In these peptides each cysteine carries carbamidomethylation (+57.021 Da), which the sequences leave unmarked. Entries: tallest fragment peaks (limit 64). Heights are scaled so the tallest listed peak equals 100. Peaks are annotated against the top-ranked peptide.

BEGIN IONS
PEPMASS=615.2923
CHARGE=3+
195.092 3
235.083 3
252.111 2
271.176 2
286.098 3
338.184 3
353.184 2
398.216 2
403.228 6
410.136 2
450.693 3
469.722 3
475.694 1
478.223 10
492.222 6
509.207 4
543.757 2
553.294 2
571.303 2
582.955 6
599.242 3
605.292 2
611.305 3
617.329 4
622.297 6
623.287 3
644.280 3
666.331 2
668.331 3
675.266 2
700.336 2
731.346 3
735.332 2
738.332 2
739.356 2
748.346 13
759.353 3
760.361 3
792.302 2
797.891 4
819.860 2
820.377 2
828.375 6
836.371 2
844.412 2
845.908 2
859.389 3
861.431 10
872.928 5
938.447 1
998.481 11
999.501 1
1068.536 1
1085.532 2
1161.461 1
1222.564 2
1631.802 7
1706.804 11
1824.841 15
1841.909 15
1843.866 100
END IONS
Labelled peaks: 403.228: y3, 748.346: y6, 861.431: y7, 998.481: y8, 1085.532: y9, 1222.564: y10, 668.331: y11^2, 1706.804: y14, 252.111: b2, 509.207: b4, 622.297: b5, 759.353: b6, 492.222: b8^2, 644.280: y5-17, 844.412: y7-17, 235.083: b2-17, 828.375: b7-18, 1843.866: p, 338.184: internal LHS
Top candidate: HNQELHSHLSEEIDR - very strong
Modifications: none
Molecular formula: C76H118N26O28
Mass error: -3.2 ppm
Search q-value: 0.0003
Protein: TRIO and F-actin-binding protein (Triobp, Q99KW3)

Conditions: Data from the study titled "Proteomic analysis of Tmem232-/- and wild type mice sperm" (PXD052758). The sample originates from Mus musculus. For digestion, trypsin was used. The measurements were made on timsTOF Pro. Processing: isotope clusters collapsed and converted to charge 1; other peaks left as measured.